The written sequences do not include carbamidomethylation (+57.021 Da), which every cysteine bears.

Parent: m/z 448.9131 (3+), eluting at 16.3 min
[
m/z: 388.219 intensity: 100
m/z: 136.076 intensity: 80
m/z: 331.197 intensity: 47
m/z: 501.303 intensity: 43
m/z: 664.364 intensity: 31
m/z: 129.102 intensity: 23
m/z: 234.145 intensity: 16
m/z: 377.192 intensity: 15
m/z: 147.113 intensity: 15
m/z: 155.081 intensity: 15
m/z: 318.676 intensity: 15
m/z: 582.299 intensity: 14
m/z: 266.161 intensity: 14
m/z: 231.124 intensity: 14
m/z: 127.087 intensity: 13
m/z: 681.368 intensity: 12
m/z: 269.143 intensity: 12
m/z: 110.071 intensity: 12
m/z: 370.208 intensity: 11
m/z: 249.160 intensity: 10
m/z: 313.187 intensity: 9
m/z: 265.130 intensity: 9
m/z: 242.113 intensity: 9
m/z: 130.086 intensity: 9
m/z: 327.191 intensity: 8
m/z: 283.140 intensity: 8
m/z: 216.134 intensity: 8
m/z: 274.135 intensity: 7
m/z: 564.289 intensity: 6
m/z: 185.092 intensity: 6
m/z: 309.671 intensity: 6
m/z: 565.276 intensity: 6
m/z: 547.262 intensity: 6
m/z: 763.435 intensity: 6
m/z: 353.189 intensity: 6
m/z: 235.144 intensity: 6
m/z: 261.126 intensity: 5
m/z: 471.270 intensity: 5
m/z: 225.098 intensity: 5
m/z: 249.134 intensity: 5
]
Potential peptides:
1) KHSTQVYLGPSK | secure
PTMs: none
Formula: C60H97N17O18
Calculated monoisotopic mass: 1343.7197 Da
Precursor error: -1.7 ppm
Intensity explained: 81%
Measured neutral mass: 1343.717 Da
Order not fixed by the main ion series: K1-H2, S3-Q5
Peak assignments: 110.07 (immonium H); 127.09 (int(GP-CO)); 129.10 (y1-H2O); 130.09 (y1-NH3); 136.08 (immonium Y); 147.11 (y1); 155.08 (int(GP)); 185.09 (int(PS)); 216.13 (y2-H2O); 225.10 (int(HS)); 234.15 (y2); 242.11 (int(GPS)); 249.13 (b2-NH3); 266.16 (b2); 283.14 (b5-NH3++); 313.19 (y3-H2O); 331.20 (y3); 370.21 (y4-H2O); 388.22 (y4); 501.30 (y5); 564.29 (b5-H2O); 565.28 (b5-NH3); 582.30 (b5); 664.36 (y6); 681.37 (b6); 763.44 (y7)

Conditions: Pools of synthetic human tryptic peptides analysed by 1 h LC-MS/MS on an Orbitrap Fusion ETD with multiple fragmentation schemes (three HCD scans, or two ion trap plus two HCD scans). Fragmentation used: HCD. Material: synthetic peptides.